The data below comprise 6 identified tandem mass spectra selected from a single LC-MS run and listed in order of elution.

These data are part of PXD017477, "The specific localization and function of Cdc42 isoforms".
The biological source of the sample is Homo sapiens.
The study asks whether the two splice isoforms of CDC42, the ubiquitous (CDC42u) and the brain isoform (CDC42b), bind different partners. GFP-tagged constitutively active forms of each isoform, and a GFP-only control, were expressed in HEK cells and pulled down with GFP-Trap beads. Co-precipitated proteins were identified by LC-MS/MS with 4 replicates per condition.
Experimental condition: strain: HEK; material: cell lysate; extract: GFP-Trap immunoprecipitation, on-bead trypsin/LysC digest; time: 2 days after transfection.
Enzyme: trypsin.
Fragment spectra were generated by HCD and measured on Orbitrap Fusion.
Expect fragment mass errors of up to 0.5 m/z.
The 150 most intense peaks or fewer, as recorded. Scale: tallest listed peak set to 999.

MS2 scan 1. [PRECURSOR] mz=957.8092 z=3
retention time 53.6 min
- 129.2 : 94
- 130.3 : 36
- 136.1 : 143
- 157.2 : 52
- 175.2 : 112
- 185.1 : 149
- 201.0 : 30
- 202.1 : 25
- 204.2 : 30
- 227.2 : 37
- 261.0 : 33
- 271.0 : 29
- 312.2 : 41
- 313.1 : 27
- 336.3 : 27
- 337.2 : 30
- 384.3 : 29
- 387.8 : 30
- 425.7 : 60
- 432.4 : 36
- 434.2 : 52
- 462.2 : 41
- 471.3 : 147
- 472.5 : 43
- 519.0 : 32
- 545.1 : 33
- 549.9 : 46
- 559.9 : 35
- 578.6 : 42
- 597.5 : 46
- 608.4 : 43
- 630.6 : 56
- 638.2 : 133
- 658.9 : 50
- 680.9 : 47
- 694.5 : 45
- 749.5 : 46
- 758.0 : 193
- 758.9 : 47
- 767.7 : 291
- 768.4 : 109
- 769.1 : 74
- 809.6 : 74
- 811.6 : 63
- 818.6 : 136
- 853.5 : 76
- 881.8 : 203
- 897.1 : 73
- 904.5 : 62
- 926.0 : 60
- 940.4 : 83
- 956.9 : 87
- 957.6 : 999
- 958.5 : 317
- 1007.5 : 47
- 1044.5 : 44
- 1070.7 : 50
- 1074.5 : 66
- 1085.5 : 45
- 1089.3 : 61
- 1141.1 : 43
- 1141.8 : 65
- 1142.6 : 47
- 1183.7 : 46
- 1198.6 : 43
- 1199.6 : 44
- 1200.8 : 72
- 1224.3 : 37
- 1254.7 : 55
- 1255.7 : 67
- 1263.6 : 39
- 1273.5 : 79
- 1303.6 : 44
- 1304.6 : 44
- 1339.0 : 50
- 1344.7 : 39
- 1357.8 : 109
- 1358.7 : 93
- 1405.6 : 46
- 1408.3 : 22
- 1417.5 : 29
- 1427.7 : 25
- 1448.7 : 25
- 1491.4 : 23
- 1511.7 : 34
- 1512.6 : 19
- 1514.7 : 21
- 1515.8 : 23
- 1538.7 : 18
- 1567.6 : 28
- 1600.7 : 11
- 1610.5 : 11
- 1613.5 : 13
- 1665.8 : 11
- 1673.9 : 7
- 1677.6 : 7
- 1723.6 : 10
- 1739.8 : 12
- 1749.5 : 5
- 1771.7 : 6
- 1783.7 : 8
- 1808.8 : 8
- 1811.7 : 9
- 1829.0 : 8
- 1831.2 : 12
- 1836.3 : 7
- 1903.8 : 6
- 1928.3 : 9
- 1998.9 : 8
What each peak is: 261.0 [y2], 471.3 [y4], 608.4 [y5], 818.6 [y7], 1263.6 [y11], 680.9 [y12^2], 1514.7 [y14], 758.0 [y14^2], 809.6 [y15^2], 185.1 [b2], 1141.8 [b10], 1254.7 [b11], 1357.8 [b12], 1511.7 [b14], 129.2 [y1-H2O], 1600.7 [y15-NH3], 157.2 [a2], 136.1 [Imm-Y], 1142.6 [b10 M+1], 1358.7 [b12 M+1], 1512.6 [b14 M+1], 1515.8 [y14 M+1]
Ranking:
* LAATEQYHQVLCPGPSQDDPLHPLNK: fairly confident

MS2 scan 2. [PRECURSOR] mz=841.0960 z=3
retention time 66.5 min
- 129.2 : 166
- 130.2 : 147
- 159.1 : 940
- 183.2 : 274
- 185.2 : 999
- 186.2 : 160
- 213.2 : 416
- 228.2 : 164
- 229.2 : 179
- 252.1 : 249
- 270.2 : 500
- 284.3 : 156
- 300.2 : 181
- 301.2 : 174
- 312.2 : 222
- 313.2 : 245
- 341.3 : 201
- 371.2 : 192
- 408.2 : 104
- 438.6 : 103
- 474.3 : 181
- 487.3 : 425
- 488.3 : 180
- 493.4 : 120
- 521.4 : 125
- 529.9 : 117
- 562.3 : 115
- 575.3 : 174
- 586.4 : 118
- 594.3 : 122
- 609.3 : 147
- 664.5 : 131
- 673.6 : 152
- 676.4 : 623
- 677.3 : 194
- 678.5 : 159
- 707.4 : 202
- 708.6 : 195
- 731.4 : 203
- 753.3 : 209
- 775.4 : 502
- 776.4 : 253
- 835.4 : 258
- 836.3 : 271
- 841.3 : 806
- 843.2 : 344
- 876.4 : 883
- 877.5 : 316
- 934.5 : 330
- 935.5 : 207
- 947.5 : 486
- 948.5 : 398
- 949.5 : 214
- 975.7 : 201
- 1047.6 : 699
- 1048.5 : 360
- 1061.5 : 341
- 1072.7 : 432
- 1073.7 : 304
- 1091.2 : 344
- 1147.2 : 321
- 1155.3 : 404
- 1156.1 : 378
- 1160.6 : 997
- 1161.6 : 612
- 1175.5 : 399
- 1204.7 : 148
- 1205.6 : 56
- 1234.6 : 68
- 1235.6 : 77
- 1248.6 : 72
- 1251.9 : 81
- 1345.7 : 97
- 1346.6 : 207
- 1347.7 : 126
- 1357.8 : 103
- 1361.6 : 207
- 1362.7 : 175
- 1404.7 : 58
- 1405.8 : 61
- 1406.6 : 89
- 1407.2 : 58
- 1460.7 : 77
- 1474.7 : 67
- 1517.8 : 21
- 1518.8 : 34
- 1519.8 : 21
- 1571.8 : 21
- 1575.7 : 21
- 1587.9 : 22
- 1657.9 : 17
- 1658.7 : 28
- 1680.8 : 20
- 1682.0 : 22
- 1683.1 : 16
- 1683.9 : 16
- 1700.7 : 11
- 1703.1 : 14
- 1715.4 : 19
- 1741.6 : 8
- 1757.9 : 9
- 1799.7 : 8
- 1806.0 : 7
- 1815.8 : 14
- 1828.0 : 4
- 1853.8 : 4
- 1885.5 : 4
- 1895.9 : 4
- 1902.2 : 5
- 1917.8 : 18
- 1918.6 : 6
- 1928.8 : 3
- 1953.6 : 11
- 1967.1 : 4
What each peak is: 371.2 [y3], 474.3 [y4], 575.3 [y5], 676.4 [y6], 775.4 [y7], 876.4 [y8], 947.5 [y9], 1061.5 [y10], 1175.5 [y11], 1361.6 [y12], 1474.7 [y13], 1587.9 [y14], 1091.2 [y19^2], 1155.3 [y21^2], 1204.7 [y22^2], 213.2 [b2], 270.2 [b3], 341.3 [b4], 934.5 [b9], 1047.6 [b10], 1160.6 [b11], 1346.6 [b12], 1460.7 [b13], 129.2 [y1-H2O], 252.1 [b3-H2O], 185.2 [a2], 313.2 [a4], 835.4 [prec-H2O^3], 159.1 [Imm-W], 677.3 [y6 M+1], 776.4 [y7 M+1], 877.5 [y8 M+1], 935.5 [b9 M+1], 1048.5 [b10 M+1], 1161.6 [b11 M+1], 1347.7 [b12 M+1], 1362.7 [y12 M+1]
Ranking:
* IVGAPMHDLLLWNNATVTTCHSK: fairly confident

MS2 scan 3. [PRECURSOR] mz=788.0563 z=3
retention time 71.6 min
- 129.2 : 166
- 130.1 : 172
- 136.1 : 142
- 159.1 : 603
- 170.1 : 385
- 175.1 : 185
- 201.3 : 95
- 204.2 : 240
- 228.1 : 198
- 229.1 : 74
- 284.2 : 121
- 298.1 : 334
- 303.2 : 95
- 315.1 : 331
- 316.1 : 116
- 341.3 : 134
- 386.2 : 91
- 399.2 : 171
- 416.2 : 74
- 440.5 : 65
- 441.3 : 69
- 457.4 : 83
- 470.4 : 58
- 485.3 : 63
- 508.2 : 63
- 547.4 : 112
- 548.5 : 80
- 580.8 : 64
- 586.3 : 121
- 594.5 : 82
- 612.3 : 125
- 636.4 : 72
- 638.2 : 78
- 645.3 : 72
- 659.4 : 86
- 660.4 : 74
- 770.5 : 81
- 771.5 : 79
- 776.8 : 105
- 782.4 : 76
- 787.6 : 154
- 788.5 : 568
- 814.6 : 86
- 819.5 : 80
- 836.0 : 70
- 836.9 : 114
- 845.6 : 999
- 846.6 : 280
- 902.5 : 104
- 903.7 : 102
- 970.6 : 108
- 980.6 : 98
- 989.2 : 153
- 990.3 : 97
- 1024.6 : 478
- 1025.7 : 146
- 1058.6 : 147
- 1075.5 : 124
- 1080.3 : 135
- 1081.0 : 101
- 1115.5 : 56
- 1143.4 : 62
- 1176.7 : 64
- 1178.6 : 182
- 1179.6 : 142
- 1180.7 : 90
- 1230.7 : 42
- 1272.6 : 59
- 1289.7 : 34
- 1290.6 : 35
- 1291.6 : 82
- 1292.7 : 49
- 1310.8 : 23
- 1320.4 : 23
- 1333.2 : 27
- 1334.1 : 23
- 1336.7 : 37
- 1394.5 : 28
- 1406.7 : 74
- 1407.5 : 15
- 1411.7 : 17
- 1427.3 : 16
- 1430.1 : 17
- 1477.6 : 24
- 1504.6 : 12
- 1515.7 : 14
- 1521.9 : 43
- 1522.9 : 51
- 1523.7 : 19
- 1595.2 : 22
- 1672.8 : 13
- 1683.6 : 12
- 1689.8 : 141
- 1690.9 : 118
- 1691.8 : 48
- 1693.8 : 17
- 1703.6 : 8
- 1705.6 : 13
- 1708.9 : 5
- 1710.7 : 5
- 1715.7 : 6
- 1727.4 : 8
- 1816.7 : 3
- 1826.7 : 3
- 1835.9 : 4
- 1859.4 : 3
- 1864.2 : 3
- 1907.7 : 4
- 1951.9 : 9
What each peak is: 175.1 [y1], 303.2 [y2], 416.2 [y3], 547.4 [y4], 1075.5 [y9], 1178.6 [y10], 1291.6 [y11], 1406.7 [y12], 1521.9 [y13], 508.2 [y13^3], 1689.8 [y15], 989.2 [y18^2], 1024.6 [y19^2], 315.1 [b2], 386.2 [b3], 770.5 [b7], 399.2 [y3-NH3], 1058.6 [y9-NH3], 580.8 [y10-H2O^2], 298.1 [b2-NH3], 645.3 [a6], 836.9 [y15-NH3^2 or y15-H2O^2], 845.6 [y15^2 or y7], 159.1 [Imm-W], 1179.6 [y10 M+1], 1292.7 [y11 M+1], 1522.9 [y13 M+1], 1690.9 [y15 M+1]
Ranking:
* WQASSLPADDLCTENAIMLKR: fairly confident

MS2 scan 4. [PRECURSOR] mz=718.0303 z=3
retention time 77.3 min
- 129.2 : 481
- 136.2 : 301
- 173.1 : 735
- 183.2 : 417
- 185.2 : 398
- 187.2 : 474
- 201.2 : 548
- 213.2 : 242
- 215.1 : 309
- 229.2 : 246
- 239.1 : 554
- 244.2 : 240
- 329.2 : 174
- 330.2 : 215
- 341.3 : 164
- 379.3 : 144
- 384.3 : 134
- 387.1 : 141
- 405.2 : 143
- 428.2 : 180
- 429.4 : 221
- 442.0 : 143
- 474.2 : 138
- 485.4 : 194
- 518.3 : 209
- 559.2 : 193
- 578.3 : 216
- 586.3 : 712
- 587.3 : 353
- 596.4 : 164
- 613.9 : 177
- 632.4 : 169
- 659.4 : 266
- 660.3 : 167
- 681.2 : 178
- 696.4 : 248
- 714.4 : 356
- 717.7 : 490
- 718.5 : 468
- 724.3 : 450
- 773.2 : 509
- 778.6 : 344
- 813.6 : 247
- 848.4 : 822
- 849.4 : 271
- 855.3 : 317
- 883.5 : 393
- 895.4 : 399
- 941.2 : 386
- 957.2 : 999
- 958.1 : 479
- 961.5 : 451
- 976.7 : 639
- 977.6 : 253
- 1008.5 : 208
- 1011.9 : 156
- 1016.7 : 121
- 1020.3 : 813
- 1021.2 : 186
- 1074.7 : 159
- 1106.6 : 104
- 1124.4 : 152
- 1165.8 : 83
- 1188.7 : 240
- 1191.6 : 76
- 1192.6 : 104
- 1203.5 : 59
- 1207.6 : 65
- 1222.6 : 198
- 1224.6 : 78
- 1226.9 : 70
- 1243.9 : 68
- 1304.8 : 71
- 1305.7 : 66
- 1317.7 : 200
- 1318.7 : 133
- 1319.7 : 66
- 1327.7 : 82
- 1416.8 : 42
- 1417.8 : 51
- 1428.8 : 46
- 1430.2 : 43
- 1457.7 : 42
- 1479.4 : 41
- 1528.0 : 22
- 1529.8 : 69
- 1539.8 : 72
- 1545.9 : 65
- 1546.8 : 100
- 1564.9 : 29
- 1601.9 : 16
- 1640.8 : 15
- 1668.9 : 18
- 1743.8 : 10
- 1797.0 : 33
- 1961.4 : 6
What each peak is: 632.4 [y5], 848.4 [y7], 961.5 [y8], 1074.7 [y9], 1188.7 [y10], 1317.7 [y11], 659.4 [y11^2], 1416.8 [y12], 1545.9 [y13], 773.2 [y13^2], 855.3 [y14^2], 883.5 [y15^2], 941.2 [y16^2], 976.7 [y17^2], 1020.3 [y18^2], 201.2 [b2], 387.1 [b4], 1191.6 [b11], 596.4 [b11^2], 1304.8 [b12], 696.4 [b13^2], 183.2 [b2-H2O], 173.1 [a2], 244.2 [a3], 136.2 [Imm-Y], 849.4 [y7 M+1], 1305.7 [b12 M+1], 1318.7 [y11 M+1]
Ranking:
* ISADGYEVENLISEDLTKR: confident

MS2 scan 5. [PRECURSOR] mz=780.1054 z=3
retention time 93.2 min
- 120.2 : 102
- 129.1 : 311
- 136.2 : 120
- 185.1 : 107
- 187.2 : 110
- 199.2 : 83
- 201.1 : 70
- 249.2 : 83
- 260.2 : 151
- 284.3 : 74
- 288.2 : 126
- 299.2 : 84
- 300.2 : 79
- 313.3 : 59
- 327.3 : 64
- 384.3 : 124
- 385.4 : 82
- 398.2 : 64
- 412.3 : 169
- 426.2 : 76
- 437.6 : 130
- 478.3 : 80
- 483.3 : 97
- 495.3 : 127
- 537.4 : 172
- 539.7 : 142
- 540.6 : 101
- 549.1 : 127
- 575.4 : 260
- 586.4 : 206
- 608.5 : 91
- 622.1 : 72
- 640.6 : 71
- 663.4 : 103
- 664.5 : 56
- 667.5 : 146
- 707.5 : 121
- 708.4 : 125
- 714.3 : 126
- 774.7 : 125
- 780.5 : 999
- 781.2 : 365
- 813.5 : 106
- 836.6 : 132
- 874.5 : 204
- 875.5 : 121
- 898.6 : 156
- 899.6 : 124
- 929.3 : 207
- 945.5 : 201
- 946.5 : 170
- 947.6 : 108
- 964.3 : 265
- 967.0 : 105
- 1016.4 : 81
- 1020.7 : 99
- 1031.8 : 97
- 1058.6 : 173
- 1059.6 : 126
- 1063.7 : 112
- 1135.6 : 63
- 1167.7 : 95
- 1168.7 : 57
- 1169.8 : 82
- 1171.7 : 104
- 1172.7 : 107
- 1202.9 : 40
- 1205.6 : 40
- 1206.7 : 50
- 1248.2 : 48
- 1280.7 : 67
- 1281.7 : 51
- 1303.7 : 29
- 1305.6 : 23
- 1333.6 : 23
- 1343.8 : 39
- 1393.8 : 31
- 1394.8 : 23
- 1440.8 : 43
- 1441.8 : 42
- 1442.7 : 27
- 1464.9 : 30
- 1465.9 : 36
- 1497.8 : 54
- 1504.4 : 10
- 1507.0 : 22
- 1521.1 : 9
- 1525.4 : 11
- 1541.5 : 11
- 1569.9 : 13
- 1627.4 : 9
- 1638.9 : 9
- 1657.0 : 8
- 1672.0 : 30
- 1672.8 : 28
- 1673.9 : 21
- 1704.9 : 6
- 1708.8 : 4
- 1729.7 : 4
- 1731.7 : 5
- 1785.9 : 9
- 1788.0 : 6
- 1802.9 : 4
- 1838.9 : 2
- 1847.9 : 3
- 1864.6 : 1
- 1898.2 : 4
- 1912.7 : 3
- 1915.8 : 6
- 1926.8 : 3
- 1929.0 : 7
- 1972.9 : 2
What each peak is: 495.3 [y5], 608.5 [y6], 874.5 [y8], 945.5 [y9], 1058.6 [y10], 1171.7 [y11], 586.4 [y11^2], 622.1 [y12^2], 1343.8 [y13], 1440.8 [y14], 1497.8 [y15], 1672.0 [y17], 836.6 [y17^2], 964.3 [y20^2], 1020.7 [y21^2], 299.2 [b3], 412.3 [b4], 483.3 [b5], 667.5 [b7], 898.6 [b10], 549.1 [b12^2], 1167.7 [b13], 1280.7 [b14], 1393.8 [b15], 1464.9 [b16], 129.1 [y1-H2O], 478.3 [y5-NH3], 575.4 [b13-H2O^2], 120.2 [Imm-F], 875.5 [y8 M+1], 1059.6 [y10 M+1], 1168.7 [b13 M+1], 1281.7 [b14 M+1], 1394.8 [b15 M+1], 1441.8 [y14 M+1], 1672.8 [y17 M+1]
Ranking:
* KGLIAAICAGPTALLAHEIGFGSK: fairly confident

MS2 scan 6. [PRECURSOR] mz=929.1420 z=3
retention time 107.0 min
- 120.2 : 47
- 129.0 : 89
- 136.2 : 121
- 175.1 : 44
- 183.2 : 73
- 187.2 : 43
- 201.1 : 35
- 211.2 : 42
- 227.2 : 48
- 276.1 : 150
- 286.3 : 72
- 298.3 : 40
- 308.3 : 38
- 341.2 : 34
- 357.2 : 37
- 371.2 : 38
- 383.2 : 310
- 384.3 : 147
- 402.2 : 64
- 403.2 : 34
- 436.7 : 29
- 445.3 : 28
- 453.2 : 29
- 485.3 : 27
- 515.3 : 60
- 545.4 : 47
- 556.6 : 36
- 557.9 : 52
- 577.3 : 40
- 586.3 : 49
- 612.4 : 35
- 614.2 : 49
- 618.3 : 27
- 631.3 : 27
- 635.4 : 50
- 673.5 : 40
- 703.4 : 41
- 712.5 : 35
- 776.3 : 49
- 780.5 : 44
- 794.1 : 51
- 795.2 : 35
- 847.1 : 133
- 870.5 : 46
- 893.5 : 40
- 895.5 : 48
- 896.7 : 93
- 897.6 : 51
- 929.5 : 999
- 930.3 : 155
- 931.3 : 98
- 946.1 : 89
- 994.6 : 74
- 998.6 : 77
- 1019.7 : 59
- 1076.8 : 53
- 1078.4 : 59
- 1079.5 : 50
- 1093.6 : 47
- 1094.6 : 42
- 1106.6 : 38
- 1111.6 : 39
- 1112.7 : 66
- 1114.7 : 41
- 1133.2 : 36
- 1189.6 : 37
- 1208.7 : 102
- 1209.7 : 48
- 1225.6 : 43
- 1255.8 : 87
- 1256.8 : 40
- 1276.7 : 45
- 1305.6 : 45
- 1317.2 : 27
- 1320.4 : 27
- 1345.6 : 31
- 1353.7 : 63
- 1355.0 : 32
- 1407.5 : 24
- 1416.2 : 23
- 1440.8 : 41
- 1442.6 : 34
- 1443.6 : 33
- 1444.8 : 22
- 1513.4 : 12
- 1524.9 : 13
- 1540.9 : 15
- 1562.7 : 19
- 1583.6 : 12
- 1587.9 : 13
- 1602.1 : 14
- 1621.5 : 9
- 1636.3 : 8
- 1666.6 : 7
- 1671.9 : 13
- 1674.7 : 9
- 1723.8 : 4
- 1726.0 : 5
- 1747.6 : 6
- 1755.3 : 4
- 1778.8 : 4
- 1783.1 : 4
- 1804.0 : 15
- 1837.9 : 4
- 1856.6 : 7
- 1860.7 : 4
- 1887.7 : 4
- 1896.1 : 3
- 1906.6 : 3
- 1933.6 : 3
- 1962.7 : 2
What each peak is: 175.1 [y1], 276.1 [y2], 635.4 [y5], 895.5 [y7], 994.6 [y8], 1093.6 [y9], 1208.7 [y10], 1345.6 [y11], 673.5 [y11^2], 371.2 [b3], 870.5 [b7], 998.6 [b8], 1111.6 [b9], 556.6 [b9^2], 1353.7 [b11], 1440.8 [b12], 847.1 [b14^2], 896.7 [b15^2], 946.1 [b16^2], 631.3 [b16^3], 1019.7 [b17^2], 1255.8 [b21^2], 618.3 [y5-NH3], 780.5 [b13-H2O^2], 129.0 [a1], 120.2 [Imm-F], 1209.7 [y10 M+1]
Ranking:
* RDVEQLEQLIESHDVVFLLMDTR: confident